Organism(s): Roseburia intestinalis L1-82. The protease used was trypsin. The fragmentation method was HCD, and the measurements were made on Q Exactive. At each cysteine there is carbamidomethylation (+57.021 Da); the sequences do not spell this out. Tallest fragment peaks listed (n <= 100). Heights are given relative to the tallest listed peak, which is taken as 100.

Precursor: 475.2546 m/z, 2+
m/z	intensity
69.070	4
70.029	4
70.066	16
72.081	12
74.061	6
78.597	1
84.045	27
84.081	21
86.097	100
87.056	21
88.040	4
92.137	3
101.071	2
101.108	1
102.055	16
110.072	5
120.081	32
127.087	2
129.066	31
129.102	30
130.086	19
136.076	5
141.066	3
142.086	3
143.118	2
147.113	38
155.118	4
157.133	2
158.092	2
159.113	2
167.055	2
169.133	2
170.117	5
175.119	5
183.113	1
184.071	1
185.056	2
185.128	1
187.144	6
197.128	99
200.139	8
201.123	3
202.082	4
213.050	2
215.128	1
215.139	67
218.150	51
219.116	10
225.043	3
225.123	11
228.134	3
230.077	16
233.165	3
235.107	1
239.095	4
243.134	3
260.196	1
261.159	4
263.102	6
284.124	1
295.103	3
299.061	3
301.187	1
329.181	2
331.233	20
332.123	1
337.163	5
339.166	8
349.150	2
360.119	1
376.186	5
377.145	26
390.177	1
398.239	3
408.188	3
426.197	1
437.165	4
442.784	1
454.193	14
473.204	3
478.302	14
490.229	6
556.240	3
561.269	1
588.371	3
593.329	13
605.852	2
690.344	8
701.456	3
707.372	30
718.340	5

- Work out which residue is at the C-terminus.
  Lysine (K).

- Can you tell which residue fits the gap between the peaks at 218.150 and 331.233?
  The gap amounts to 113.083; the matching residue is leucine or isoleucine (L/I) at residue mass 113.084.

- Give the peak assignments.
  y1+ +K 147.113
y2+ +A 218.150
y3+ +L 331.233
y4+ +F 478.302
y5+ +D 593.329
y6+ +N 707.372
b2+ +EI 243.134
y1-H2O+ 129.102
y1-NH3+ 130.086
y2-H2O+ 200.139
y2-NH3+ 201.123
y6-NH3+ 690.344
b2-H2O+ 225.123
b3-H2O+ 339.166
b4-H2O+ 454.193
a1+ 102.055
a2+ 215.139
a3+ 329.181
internal LA-CO 157.133
internal LA 185.128
internal ND-CO 202.082
internal IN 228.134
internal ND 230.077
internal FL-CO 233.165
internal DF-CO 235.107
internal FL 261.159
internal DF 263.102
internal DFL 376.186
internal NDF 377.145
internal INDF 490.229
imm(E-H2O) 84.045
imm(K-NH3) 84.081
imm(L/I) 86.097
imm(N) 87.056
imm(D) 88.040
imm(K) 101.108
imm(F) 120.081

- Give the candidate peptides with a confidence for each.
  EINDFLAK, probability 99%

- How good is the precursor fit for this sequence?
  Compared with the calculated m/z (475.2531), the error amounts to +3.2 ppm.

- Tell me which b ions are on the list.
  b2.